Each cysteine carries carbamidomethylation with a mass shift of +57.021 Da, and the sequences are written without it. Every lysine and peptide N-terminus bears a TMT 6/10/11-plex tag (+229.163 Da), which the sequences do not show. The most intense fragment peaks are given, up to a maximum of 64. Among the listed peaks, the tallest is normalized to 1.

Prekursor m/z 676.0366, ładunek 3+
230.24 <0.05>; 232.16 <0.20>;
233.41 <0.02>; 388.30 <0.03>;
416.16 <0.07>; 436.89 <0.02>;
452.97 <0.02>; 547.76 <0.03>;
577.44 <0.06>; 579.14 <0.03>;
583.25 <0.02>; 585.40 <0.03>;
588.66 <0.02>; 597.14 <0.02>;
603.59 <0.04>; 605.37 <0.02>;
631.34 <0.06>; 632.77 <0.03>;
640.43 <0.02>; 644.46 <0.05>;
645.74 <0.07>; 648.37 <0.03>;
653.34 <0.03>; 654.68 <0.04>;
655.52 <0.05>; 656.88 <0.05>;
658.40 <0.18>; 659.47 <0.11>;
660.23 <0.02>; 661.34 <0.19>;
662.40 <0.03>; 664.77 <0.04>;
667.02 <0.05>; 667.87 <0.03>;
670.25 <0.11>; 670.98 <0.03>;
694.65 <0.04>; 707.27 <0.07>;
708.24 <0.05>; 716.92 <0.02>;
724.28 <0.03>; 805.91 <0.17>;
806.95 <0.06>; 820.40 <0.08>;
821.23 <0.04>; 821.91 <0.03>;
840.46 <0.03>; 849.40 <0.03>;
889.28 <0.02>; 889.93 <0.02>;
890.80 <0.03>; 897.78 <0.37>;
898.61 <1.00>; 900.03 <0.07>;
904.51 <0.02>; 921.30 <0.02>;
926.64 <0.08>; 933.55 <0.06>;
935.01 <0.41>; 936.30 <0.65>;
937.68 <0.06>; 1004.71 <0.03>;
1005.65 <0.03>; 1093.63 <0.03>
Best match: WYQLIATGCKDGR (very high, 99%)
Mods: only the fixed ones; Theoretical neutral mass: 2025.0872 Da; Explained intensity: 26%; Backbone bonds with an ion: 9 of 12; Organism: Saccharomyces cerevisiae; Observed mass: 2025.088 Da
What each peak is:
230.24 <0.05> [?]; 232.16 <0.20> [y2];
233.41 <0.02> [?]; 388.30 <0.03> [a1];
416.16 <0.07> [b1]; 436.89 <0.02> [?];
452.97 <0.02> [?]; 547.76 <0.03> [?];
577.44 <0.06> [?]; 579.14 <0.03> [b2];
583.25 <0.02> [?]; 585.40 <0.03> [?];
588.66 <0.02> [?]; 597.14 <0.02> [?];
603.59 <0.04> [?]; 605.37 <0.02> [?];
631.34 <0.06> [?]; 632.77 <0.03> [?];
640.43 <0.02> [?]; 644.46 <0.05> [?];
645.74 <0.07> [?]; 648.37 <0.03> [?];
653.34 <0.03> [?]; 654.68 <0.04> [?];
655.52 <0.05> [?]; 656.88 <0.05> [?];
658.40 <0.18> [?]; 659.47 <0.11> [?];
660.23 <0.02> [?]; 661.34 <0.19> [?];
662.40 <0.03> [?]; 664.77 <0.04> [?];
667.02 <0.05> [?]; 667.87 <0.03> [?];
670.25 <0.11> [parent-H2O+++]; 670.98 <0.03> [?];
694.65 <0.04> [?]; 707.27 <0.07> [b3];
708.24 <0.05> [?]; 716.92 <0.02> [?];
724.28 <0.03> [?]; 805.91 <0.17> [y12++];
806.95 <0.06> [?]; 820.40 <0.08> [b4];
821.23 <0.04> [b4 M+1]; 821.91 <0.03> [?];
840.46 <0.03> [b10++]; 849.40 <0.03> [?];
889.28 <0.02> [?]; 889.93 <0.02> [?];
890.80 <0.03> [?]; 897.78 <0.37> [b11++];
898.61 <1.00> [?]; 900.03 <0.07> [?];
904.51 <0.02> [?]; 921.30 <0.02> [y6];
926.64 <0.08> [b12++]; 933.55 <0.06> [b5];
935.01 <0.41> [?]; 936.30 <0.65> [?];
937.68 <0.06> [?]; 1004.71 <0.03> [?];
1005.65 <0.03> [?]; 1093.63 <0.03> [y8]

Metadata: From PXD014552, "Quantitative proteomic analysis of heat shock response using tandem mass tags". The biological material was derived from Saccharomyces cerevisiae. Yeast proteome changes during the heat shock response were quantified with TMT 2-plex labelling to assess the precision of peptide-level quantitation using multinotch MS3. Each labelled mix combines two conditions, was fractionated by basic-pH reversed-phase chromatography, and was analysed as a series of fractions; three such experiments were run. Fragment masses are of low resolution, good to about 0.5 m/z.